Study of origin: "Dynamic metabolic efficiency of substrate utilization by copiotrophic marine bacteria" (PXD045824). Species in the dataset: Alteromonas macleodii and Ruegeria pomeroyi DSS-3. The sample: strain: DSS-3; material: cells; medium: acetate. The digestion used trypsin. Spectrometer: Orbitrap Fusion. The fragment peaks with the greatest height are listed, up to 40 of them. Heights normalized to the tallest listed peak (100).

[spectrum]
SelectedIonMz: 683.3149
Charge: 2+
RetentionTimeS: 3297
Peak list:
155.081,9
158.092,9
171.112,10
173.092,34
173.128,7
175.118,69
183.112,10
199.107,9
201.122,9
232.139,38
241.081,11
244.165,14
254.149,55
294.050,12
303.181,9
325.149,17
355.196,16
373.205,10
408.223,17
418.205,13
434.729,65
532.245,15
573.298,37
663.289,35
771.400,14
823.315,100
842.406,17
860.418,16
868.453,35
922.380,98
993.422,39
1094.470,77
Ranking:
  ATVTAVC[Carbamidomethyl]MNGEGR, 99%
Chemical formula: C53H92N18O20S2
Calculated mass: 1364.6177 Da
Matched intensity: 72%
Cleavages seen: 10 of 12
Source protein: Uncharacterized protein (SPO3113, Q5LNU0)
Organism: Ruegeria pomeroyi
Explained peaks:
ion	m/z
b2-H2O	155.081
y1-NH3	158.092
int(AV)	171.112
b2	173.092
int(TV-CO)	173.128
y1	175.118
int(TV-H2O)	183.112
int(TV)	201.122
y2	232.139
a3	244.165
b3-H2O	254.149
b4-H2O	355.196
b4	373.205
y4	418.205
y5	532.245
y6	663.289
y7	823.315
y8	922.380
y9	993.422
y10	1094.470